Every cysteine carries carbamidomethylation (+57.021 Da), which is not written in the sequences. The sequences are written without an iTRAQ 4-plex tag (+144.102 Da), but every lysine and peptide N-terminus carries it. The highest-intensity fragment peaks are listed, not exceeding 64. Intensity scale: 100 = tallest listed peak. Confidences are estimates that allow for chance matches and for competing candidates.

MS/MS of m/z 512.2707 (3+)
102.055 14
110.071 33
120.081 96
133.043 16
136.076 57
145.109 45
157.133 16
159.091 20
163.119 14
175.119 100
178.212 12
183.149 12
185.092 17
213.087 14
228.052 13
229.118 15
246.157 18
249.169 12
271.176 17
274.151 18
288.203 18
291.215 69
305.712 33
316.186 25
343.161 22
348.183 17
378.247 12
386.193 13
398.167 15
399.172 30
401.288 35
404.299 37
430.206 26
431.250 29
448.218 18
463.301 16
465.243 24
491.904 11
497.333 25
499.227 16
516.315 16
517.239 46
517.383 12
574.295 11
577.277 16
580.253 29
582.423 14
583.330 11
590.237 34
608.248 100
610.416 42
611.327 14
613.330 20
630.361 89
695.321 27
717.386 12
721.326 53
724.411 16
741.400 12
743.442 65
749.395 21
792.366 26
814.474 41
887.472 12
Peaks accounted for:
175.119: y1
288.203: y2
401.288: y3
516.315: y4
630.361: y5
743.442: y6
814.474: y7
274.151: b1
448.218: b3
608.248: b4
721.326: b5
792.366: b6
271.176: y2-NH3
613.330: y5-NH3
430.206: b3-H2O
590.237: b4-H2O
246.157: a1
580.253: a4
343.161: internal LND
102.055: immonium E
133.043: immonium C(cam)
145.109: tag ion
Top candidate: ESSCLALNDLLR (confidence 99%)
PTMs: only the fixed ones
Calculated mass: 1533.7943 Da
Error: -2.6 ppm
Protein: Proteasome adapter and scaffold protein ECM29 (Ecpas, Q6PDI5)
Protein's organism: Mus musculus
Order not shown by the fragments: none

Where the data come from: Sample species: Mus musculus. Sample details: material: sperm; itraq mix: Cmtm4 knockout and wild type. Digestion: trypsin. Which instrument? Q Exactive.